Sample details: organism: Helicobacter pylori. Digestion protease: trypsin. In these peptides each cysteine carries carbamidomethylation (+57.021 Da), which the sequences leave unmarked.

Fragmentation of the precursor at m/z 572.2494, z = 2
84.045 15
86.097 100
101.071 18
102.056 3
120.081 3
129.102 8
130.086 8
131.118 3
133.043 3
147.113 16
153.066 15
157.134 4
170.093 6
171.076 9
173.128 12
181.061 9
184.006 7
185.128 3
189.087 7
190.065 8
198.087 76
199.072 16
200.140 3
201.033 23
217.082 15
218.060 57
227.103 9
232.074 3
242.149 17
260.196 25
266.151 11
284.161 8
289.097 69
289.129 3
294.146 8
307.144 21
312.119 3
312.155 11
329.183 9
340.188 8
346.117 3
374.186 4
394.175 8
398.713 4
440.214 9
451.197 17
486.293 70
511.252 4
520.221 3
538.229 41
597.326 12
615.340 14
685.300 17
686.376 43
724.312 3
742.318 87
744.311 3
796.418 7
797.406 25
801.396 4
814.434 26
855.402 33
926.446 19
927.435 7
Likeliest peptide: GCALGFSGSCK (confidence 0.99)
Precursor error: -0.5 ppm
Backbone bonds with an ion: 9 of 10
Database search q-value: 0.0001
From protein: Putative beta-lactamase HcpD (hcpD, Q9ZMS0)
Annotation: 86.097 imm. L/I | 120.081 imm. F | 129.102 y1-H2O | 130.086 y1-NH3 | 133.043 imm. C(cam) | 147.113 y1 | 157.134 int. AL-CO | 185.128 int. AL | 190.065 a2 | 218.060 b2 | 232.074 int. CA | 242.149 int. ALG | 289.097 b3 | 307.144 y2 | 394.175 y3 | 451.197 y4 | 520.221 y5-H2O | 538.229 y5 | 685.300 y6 | 724.312 y7-H2O | 742.318 y7 | 855.402 y8 | 926.446 y9
Apparently also in the isolation window: ESIQAEPELK, charge 2, m/z 572.30; its peaks: 217.082 b2 | 260.196 y2 | 486.293 y4 | 615.340 y5 | 686.376 y6 | 814.434 y7